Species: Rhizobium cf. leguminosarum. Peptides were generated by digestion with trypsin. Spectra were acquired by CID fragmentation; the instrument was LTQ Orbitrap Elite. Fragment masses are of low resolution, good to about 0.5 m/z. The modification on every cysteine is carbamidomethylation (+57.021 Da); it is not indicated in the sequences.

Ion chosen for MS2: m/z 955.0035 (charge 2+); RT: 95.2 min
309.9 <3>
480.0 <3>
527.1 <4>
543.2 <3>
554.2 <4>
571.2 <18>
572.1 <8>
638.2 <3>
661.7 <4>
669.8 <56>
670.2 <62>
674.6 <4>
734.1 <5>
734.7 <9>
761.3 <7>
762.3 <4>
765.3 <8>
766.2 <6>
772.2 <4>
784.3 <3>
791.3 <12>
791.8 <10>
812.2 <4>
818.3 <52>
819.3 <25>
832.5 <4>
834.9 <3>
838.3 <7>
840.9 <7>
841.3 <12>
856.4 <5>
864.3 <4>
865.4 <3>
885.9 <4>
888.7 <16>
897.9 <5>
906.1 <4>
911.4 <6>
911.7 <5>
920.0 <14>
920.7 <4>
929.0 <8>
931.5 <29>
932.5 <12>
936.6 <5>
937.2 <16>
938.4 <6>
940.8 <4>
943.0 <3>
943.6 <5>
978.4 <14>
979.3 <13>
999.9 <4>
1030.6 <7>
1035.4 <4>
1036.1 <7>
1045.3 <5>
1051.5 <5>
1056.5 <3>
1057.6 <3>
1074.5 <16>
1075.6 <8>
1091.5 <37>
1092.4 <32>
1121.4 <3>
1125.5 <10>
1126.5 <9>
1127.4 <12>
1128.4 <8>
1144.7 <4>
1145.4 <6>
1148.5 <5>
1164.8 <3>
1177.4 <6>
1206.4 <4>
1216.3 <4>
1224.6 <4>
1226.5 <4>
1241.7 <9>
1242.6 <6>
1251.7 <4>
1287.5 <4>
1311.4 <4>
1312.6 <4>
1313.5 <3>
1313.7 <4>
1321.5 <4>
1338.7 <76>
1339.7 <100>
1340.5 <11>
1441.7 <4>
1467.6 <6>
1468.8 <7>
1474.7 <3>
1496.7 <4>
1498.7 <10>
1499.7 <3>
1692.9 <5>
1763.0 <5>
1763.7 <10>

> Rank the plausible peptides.
1. DLVNEPPNVLGPVEFAAK, probability 99%

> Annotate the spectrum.
a5	543.2
b5-17	554.2
b5	571.2
b5 iso1	572.1
y13^2	670.2
y14^2	734.7
y7	761.3
y7 iso1	762.3
b7	765.3
y15^2	791.3
y8	818.3
y8 iso1	819.3
y16^2	841.3
y17-18^2	888.7
y9	931.5
y9 iso1	932.5
b9	978.4
y10	1030.6
b10-17	1074.5
b10-17 iso1	1075.6
b10	1091.5
b10 iso1	1092.4
y11	1144.7
b11	1148.5
y12-17	1224.6
y12	1241.7
y12 iso1	1242.6
y13	1338.7
y14	1467.6
b17	1763.0

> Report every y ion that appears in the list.
y7, y8, y9, y10, y11, y12, y13, y14, y15 and y16.

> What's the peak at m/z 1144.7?
Identity of m/z 1144.7: y11 - the last 11 residues (NVLGPVEFAAK), charge 1+.

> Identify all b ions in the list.
b5, b7, b9, b10, b11 and b17.

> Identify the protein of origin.
Probable cytosol aminopeptidase (pepA, B5ZWY7, Rhizobium leguminosarum), residues 185 to 202; it is shared, with other genes numbering 1.